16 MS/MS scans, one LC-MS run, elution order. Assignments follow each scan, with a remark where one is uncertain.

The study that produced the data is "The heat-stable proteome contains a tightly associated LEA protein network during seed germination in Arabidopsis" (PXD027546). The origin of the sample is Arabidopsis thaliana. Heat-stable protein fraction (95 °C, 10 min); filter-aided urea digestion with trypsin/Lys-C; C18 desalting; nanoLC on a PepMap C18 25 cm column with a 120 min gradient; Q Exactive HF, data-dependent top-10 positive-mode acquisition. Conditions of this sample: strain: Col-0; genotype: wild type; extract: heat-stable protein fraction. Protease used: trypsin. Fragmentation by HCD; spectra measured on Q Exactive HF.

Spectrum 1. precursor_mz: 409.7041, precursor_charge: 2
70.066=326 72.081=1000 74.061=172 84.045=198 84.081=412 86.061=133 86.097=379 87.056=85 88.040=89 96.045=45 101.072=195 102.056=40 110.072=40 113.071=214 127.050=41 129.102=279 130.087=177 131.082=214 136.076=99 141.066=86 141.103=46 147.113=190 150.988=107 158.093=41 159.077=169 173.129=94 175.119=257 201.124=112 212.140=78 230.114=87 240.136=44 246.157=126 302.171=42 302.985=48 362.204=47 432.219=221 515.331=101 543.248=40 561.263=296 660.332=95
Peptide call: GTVEE[+57.0215]AR (prob. 75%)
Precursor neutral mass: 817.394 Da
Fragment matches: imm. V (72.081), imm. T (74.061), imm. E-H2O (84.045), imm. E (102.056), a_2+ (131.082), b_2-H2O+ (141.066), y_1-NH3+ (158.093), b_2+ (159.077), internal TV-CO (173.129), y_1+ (175.119), internal TV (201.124), b_3-H2O+ (240.136), y_2+ (246.157), y_3+ (432.219), y_4-H2O+ (543.248), y_4+ (561.263), y_5+ (660.332)

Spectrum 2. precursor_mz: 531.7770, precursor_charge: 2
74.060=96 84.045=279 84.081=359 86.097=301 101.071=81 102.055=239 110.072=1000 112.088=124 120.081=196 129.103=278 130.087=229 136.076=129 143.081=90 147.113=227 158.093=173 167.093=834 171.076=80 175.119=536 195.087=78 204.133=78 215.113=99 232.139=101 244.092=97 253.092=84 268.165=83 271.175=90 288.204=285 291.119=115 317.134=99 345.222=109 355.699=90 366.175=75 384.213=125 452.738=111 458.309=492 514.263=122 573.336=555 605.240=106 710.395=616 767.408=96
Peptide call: GTH[+57.0215]HDIIGR (prob. 65%); else [+57.0215]-GTHHDIIGR (prob. 5%)
Too few site-determining ions to place the modification firmly.
Precursor neutral mass: 1061.539 Da
Fragment matches under the best match: imm. T (74.060), imm. L/I (86.097), imm. H (110.072), imm. R-NH3 (112.088), y_1-NH3+ (158.093), y_1+ (175.119), y_2-NH3+ (215.113), y_2+ (232.139), internal HD (253.092), y_3+ (345.222), y_6++ (355.699), internal HDI (366.175), y_7++ (452.738), y_4+ (458.309), y_5+ (573.336), b_5+ (605.240), y_6+ (710.395)

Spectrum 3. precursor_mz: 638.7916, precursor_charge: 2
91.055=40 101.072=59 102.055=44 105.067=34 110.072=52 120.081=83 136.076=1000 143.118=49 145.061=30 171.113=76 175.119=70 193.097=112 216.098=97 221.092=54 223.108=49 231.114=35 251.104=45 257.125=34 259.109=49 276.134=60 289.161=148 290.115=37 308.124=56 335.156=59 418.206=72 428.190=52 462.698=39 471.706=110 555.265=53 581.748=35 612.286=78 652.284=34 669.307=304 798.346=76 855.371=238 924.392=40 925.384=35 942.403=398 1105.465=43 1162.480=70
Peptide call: LGYSGEGGHENR via the M+1 peak (prob. 99%)
Share of listed intensity explained: 88%; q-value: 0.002; Precursor neutral mass: 1275.569 Da (M+1 peak)
Fragment matches: imm. E (102.055), imm. H (110.072), imm. Y (136.076), a_2+ (143.118), internal SG (145.061), b_2+ (171.113), y_1+ (175.119), internal GY-CO (193.097), internal GY (221.092), internal YS-CO (223.108), internal YS (251.104), y_2+ (289.161), internal GYS-H2O (290.115), internal GYS (308.124), y_6++ (335.156), y_3+ (418.206), y_8++ (428.190), y_9-H2O++ (462.698), y_9++ (471.706), y_4+ (555.265), y_11++ (581.748), y_5+ (612.286), y_6-NH3+ (652.284), y_6+ (669.307), y_7+ (798.346), y_8+ (855.371), y_9-H2O+ (924.392), y_9-NH3+ (925.384), y_9+ (942.403), y_10+ (1105.465), y_11+ (1162.480)

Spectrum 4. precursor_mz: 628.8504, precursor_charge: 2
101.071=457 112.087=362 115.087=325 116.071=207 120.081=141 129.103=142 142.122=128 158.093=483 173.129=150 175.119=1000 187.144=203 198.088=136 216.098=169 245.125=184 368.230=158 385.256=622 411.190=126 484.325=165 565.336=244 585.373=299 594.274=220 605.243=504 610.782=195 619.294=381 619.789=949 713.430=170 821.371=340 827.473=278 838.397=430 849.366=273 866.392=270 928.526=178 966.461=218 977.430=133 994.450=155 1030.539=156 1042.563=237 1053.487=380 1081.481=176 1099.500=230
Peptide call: ITNTNQTVPLR (prob. 99%)
Share of listed intensity explained: 40%; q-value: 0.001; Precursor neutral mass: 1255.686 Da
Fragment matches: imm. Q (101.071), imm. R-NH3 (112.087), y_1-NH3+ (158.093), y_1+ (175.119), a_2+ (187.144), y_3-NH3+ (368.230), y_3+ (385.256), y_4+ (484.325), y_5+ (585.373), y_6+ (713.430), y_7+ (827.473), y_8+ (928.526), y_9+ (1042.563)

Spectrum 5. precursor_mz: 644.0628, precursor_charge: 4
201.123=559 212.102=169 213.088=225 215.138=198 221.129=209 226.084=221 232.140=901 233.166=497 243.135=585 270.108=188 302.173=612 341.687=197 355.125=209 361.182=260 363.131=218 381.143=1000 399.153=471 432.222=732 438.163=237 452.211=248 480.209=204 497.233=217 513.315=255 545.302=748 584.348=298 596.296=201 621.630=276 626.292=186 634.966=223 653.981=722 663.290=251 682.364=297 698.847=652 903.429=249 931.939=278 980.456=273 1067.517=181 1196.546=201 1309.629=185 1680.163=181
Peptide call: QGETVVPGGTGGHSLEAQE[+57.0215]HLAEGR (prob. 65%)
Precursor neutral mass: 2572.222 Da
Fragment matches: internal TV (201.123), internal PGG (212.102), internal LE-CO (215.138), y_2+ (232.140), internal LE (243.135), y_6++ (341.687), y_3+ (361.182), b_4-NH3+ (399.153), y_4+ (432.222), b_5-H2O+ (497.233), y_5+ (545.302), b_6-H2O+ (596.296), y_18+++ (621.630), y_19+++ (653.981), y_6+ (682.364), y_12++ (698.847), y_17++ (903.429), y_18++ (931.939), y_19++ (980.456), y_9+ (1067.517), y_10+ (1196.546), y_11+ (1309.629)

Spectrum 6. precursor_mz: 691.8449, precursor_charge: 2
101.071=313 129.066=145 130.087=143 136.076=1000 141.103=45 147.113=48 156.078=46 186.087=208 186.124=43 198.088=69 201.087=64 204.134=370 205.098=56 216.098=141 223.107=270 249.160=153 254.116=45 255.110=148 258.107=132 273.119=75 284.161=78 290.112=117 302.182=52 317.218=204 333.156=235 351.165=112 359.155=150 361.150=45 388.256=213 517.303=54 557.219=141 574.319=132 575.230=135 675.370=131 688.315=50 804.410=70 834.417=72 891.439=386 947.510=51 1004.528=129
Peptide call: not identified
Precursor neutral mass: 1381.675 Da

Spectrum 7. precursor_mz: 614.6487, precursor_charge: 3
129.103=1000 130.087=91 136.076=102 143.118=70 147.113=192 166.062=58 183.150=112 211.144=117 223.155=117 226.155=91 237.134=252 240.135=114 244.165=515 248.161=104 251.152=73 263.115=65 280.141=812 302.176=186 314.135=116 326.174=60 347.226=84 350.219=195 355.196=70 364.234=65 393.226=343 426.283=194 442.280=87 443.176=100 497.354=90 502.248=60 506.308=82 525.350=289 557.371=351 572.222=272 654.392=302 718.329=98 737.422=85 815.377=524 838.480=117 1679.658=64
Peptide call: [+43.0058]-VHIIYTEKPTDEEPK (prob. 85%)
Share of listed intensity explained: 59%; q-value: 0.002; Precursor neutral mass: 1840.924 Da
Fragment matches: y_1-H2O+ (129.103), y_1-NH3+ (130.087), imm. Y (136.076), y_1+ (147.113), y_2-H2O+ (226.155), y_2+ (244.165), b_2+ (280.141), internal PTD (314.135), y_3-H2O+ (355.196), internal HII (364.234), b_3+ (393.226), internal PTDE (443.176), y_4+ (502.248), b_4+ (506.308), internal PTDEE (572.222), y_6+ (718.329), y_7+ (815.377)

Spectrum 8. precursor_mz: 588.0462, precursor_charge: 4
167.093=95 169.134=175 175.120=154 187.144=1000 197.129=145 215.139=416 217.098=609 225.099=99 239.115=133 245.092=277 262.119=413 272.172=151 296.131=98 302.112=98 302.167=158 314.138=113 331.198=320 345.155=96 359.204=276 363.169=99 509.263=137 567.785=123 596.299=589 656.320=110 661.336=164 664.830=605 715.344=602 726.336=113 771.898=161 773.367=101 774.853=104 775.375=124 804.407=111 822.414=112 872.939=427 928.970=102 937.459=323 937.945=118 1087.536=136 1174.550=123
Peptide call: none found
Precursor neutral mass: 2348.156 Da

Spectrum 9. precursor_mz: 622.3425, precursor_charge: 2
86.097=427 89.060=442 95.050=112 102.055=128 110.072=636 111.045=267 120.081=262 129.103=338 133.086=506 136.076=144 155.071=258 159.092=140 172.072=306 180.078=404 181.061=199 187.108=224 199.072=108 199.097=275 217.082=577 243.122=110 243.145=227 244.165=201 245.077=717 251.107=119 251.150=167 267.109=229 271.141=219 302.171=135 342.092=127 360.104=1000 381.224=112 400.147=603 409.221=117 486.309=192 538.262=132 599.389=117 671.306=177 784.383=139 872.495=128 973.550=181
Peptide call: [+43.0058]-GAVTSWLGGKPK (prob. 35%)
Precursor neutral mass: 1242.670 Da
Fragment matches: imm. L/I (86.097), y_1-H2O+ (129.103), imm. W (159.092), b_2+ (172.072), a_3+ (243.145), y_2+ (244.165), b_3+ (271.141), y_5+ (486.309), y_6+ (599.389), y_8+ (872.495), y_9+ (973.550)

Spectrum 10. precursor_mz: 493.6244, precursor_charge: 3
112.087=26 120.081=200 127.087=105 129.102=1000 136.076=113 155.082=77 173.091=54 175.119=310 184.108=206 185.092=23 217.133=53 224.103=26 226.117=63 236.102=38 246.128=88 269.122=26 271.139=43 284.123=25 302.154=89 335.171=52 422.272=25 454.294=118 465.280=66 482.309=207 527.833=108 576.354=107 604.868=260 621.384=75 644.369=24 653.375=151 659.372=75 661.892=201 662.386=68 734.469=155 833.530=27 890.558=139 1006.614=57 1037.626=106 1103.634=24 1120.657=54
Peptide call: [+57.0215]-VNGPFGVIRPPLR (prob. 90%)
Share of listed intensity explained: 76%; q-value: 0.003; Precursor neutral mass: 1477.851 Da
Fragment matches: imm. R-NH3 (112.087), imm. F (120.081), internal GP-CO (127.087), a_1+ (129.102), internal GP (155.082), y_1+ (175.119), internal NGP (269.122), b_2+ (271.139), y_8++ (454.294), y_4-NH3+ (465.280), y_4+ (482.309), y_9++ (527.833), y_10++ (576.354), y_11++ (604.868), y_5-NH3+ (621.384), b_12-NH3++ (644.369), y_12-NH3++ (653.375), y_12++ (661.892), y_6-NH3+ (734.469), y_7-NH3+ (833.530), y_8-NH3+ (890.558), y_9-NH3+ (1037.626)

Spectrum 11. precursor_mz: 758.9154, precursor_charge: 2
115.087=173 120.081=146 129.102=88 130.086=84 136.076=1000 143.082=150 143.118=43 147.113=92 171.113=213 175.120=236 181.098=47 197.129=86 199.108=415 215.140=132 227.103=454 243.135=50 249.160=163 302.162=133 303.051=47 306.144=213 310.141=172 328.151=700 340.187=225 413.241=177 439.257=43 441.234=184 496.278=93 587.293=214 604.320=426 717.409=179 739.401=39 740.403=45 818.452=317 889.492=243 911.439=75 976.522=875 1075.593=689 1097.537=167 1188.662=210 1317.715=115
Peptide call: TPEIVSATLPGFQR via the M+1 peak (prob. 99%)
Share of listed intensity explained: 72%; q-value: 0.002; Precursor neutral mass: 1515.816 Da (M+1 peak)
Fragment matches: imm. F (120.081), a_2+ (171.113), y_1+ (175.120), b_2-H2O+ (181.098), internal TL-H2O (197.129), b_2+ (199.108), internal TL (215.140), internal PE (227.103), internal EI (243.135), b_3-H2O+ (310.141), b_3+ (328.151), internal PEI (340.187), a_4+ (413.241), internal PEIV (439.257), b_4+ (441.234), y_5-NH3+ (587.293), y_5+ (604.320), y_6+ (717.409), y_7+ (818.452), y_8+ (889.492), y_9+ (976.522), y_10+ (1075.593), y_11+ (1188.662), y_12+ (1317.715)

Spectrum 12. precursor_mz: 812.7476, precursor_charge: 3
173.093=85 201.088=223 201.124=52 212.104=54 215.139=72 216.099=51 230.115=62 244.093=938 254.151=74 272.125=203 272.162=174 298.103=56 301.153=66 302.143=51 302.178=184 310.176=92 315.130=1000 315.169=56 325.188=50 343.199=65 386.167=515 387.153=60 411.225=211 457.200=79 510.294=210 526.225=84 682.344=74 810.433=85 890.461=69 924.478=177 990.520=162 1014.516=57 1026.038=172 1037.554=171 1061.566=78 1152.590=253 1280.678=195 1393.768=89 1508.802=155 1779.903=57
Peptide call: [+43.0058]-AEAAASLAAEDLKDINKGDVTYK (prob. 90%)
Share of listed intensity explained: 92%; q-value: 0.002; Precursor neutral mass: 2435.221 Da
Fragment matches: internal EA-CO (173.093), internal EA (201.088), internal SL (201.124), internal AAS-H2O (212.104), a_2+ (216.099), internal AAS (230.115), b_2+ (244.093), internal ASL-H2O (254.151), internal EAA (272.125), internal ASL (272.162), internal KGD (301.153), y_2+ (310.176), b_3+ (315.130), internal AASL (343.199), b_4+ (386.167), internal AAED (387.153), y_3+ (411.225), b_5+ (457.200), y_4+ (510.294), b_6-H2O+ (526.225), y_6+ (682.344), y_7+ (810.433), y_16++ (890.461), y_8+ (924.478), y_18++ (990.520), y_19++ (1026.038), y_9+ (1037.554), y_20++ (1061.566), y_10+ (1152.590), y_11+ (1280.678), y_12+ (1393.768), y_13+ (1508.802), y_16+ (1779.903)

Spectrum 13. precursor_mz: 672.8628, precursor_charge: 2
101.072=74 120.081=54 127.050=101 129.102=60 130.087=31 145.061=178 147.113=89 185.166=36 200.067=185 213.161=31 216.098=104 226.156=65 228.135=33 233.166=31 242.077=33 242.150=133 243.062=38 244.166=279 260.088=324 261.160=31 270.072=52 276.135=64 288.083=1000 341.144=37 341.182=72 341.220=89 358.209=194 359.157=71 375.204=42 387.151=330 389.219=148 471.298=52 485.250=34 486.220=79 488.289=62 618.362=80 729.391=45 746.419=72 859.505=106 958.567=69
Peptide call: [+57.0215]-DDVVIQFINPK (prob. 45%); else DD[+57.0215]VVIQFINPK (prob. 15%); else D[+57.0215]DVVIQFINPK (prob. 15%)
Too few site-determining ions to place the modification firmly.
Precursor neutral mass: 1343.711 Da
Fragment matches under the best match: imm. Q (101.072), imm. F (120.081), y_1-H2O+ (129.102), y_1-NH3+ (130.087), a_1+ (145.061), y_1+ (147.113), internal VI-CO (185.166), internal VI (213.161), y_2-H2O+ (226.156), internal IN (228.135), internal FI-CO (233.166), internal IQ (242.150), y_2+ (244.166), a_2+ (260.088), internal FI (261.160), b_2-H2O+ (270.072), internal QF (276.135), b_2+ (288.083), y_3-NH3+ (341.182), internal VIQ (341.220), y_3+ (358.209), a_3+ (359.157), internal FIN (375.204), b_3+ (387.151), internal IQF (389.219), y_4+ (471.298), b_4+ (486.220), internal VIQF (488.289), y_5+ (618.362), y_6-NH3+ (729.391), y_6+ (746.419), y_7+ (859.505), y_8+ (958.567)

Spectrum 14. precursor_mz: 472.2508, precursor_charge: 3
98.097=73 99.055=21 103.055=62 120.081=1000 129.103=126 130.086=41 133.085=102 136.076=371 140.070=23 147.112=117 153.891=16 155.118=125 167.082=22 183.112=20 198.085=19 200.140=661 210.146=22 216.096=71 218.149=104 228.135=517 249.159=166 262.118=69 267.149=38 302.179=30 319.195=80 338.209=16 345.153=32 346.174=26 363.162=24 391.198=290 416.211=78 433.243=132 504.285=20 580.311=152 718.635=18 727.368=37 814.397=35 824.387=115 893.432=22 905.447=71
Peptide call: [+57.0215]-GLYLPSFFNTAK (prob. 70%)
Precursor neutral mass: 1413.731 Da
Fragment matches: imm. F (120.081), y_1-H2O+ (129.103), y_1-NH3+ (130.086), imm. Y (136.076), y_1+ (147.112), internal NT-H2O (198.085), a_2+ (200.140), internal NT (216.096), y_2+ (218.149), b_2+ (228.135), internal FN (262.118), y_3+ (319.195), b_3+ (391.198), y_4-NH3+ (416.211), y_4+ (433.243), b_4+ (504.285), y_5+ (580.311), y_6+ (727.368), y_7+ (814.397)

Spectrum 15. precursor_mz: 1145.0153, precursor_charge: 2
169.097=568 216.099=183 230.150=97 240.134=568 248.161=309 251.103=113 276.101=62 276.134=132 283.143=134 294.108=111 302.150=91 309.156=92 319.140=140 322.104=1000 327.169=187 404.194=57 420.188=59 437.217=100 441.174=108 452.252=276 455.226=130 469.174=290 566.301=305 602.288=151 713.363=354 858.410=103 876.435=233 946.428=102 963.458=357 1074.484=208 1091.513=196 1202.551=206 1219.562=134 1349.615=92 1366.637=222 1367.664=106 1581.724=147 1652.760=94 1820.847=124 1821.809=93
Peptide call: [+43.0058]-DYFPAASQFQQSYFNGFTK (prob. 85%)
Share of listed intensity explained: 90%; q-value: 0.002; Precursor neutral mass: 2288.016 Da
Fragment matches: internal PA (169.097), internal SQ (216.099), y_2-H2O+ (230.150), internal PAA (240.134), y_2+ (248.161), internal SY (251.103), internal QF (276.134), a_2+ (294.108), internal FNG (319.140), b_2+ (322.104), internal PAAS (327.169), internal QFQ (404.194), internal NGFT (420.188), a_3+ (441.174), y_4+ (452.252), internal PAASQ (455.226), b_3+ (469.174), y_5+ (566.301), y_6+ (713.363), y_7-H2O+ (858.410), y_7+ (876.435), y_8-NH3+ (946.428), y_8+ (963.458), y_9-NH3+ (1074.484), y_9+ (1091.513), y_10-NH3+ (1202.551), y_10+ (1219.562), y_11-NH3+ (1349.615), y_11+ (1366.637), y_13+ (1581.724), y_14+ (1652.760), y_16+ (1820.847)

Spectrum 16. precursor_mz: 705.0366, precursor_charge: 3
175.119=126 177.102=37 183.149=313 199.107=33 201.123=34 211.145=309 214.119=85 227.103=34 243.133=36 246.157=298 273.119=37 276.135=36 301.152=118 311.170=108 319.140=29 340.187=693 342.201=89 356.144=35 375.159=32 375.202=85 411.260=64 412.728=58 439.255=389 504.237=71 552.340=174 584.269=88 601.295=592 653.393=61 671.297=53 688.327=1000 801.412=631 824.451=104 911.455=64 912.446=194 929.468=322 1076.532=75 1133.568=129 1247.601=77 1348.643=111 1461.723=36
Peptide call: [+43.0058]-GLPLEVITNGFQISPEEAR (prob. 80%)
Precursor neutral mass: 2112.088 Da
Fragment matches: y_1+ (175.119), internal LP-CO (183.149), internal PE-CO (199.107), internal IS (201.123), internal LP (211.145), b_2+ (214.119), internal PE (227.103), internal LE (243.133), y_2+ (246.157), internal TNG (273.119), internal FQ (276.135), y_5++ (301.152), b_3+ (311.170), internal NGF (319.140), internal PLE (340.187), internal LEV (342.201), internal PEE (356.144), y_3+ (375.202), internal PLEV (439.255), y_4+ (504.237), internal PLEVI (552.340), y_5-NH3+ (584.269), y_5+ (601.295), y_6-NH3+ (671.297), y_6+ (688.327), y_7+ (801.412), y_8-H2O+ (911.455), y_8-NH3+ (912.446), y_8+ (929.468), y_9+ (1076.532), y_10+ (1133.568), y_11+ (1247.601), y_12+ (1348.643), y_13+ (1461.723)